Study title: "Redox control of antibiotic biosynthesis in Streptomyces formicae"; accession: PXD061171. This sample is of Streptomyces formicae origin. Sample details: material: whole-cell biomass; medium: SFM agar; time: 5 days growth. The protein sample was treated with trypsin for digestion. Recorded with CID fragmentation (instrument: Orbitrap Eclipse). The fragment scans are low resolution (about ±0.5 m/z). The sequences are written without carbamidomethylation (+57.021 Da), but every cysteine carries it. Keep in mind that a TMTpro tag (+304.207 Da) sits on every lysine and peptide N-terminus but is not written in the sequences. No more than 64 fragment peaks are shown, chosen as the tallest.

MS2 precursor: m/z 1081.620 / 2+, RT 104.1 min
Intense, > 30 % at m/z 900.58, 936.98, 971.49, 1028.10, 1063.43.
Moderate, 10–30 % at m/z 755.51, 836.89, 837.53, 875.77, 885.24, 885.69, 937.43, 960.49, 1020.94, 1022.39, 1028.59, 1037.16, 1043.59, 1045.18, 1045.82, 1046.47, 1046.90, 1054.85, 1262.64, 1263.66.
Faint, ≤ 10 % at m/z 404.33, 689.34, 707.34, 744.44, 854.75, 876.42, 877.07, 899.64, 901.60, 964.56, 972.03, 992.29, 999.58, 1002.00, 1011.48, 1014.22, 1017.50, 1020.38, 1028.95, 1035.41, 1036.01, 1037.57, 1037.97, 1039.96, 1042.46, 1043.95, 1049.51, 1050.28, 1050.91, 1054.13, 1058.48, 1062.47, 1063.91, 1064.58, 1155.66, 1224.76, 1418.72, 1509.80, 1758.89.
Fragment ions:
404.33,b1+
744.44,b5+
837.53,y8+
900.58,b7+
901.60,b7+ M+1
1037.57,y10+
1224.76,b10+
1262.64,y12+
1263.66,y12+ M+1
1418.72,y14+
1509.80,b13+
1758.89,y18+
Proposed sequence: VVAGIGVPQVTAIYEASLA
Probability correct: 80%
Measured neutral mass: 2161.225 Da